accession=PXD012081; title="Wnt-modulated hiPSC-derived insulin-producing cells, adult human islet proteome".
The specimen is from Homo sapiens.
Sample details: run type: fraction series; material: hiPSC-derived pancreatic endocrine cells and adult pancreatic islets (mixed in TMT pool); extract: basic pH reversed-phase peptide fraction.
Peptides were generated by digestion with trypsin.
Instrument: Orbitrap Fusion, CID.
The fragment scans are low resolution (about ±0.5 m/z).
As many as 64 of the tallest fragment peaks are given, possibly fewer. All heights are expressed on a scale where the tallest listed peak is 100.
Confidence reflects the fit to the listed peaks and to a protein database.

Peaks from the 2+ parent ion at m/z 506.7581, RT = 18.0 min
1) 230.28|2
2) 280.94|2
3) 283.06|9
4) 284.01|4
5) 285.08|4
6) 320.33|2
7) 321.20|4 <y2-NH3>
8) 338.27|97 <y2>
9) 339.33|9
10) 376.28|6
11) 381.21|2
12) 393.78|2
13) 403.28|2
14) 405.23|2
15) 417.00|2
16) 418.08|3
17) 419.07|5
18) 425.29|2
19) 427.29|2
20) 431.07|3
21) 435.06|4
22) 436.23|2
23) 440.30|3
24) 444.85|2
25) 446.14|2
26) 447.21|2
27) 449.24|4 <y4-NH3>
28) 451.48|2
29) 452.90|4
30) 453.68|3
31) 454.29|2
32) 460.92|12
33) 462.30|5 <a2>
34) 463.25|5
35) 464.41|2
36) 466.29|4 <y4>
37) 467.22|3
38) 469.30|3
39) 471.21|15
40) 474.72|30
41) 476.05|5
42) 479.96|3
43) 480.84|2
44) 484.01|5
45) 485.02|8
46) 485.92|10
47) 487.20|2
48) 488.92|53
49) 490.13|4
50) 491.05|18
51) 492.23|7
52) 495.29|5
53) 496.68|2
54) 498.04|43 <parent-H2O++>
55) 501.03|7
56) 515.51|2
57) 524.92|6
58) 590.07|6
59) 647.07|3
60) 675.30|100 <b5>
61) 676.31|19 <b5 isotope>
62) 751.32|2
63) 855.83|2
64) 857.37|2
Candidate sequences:
1) [TMT6plex]-MEGAGYR, probability 60%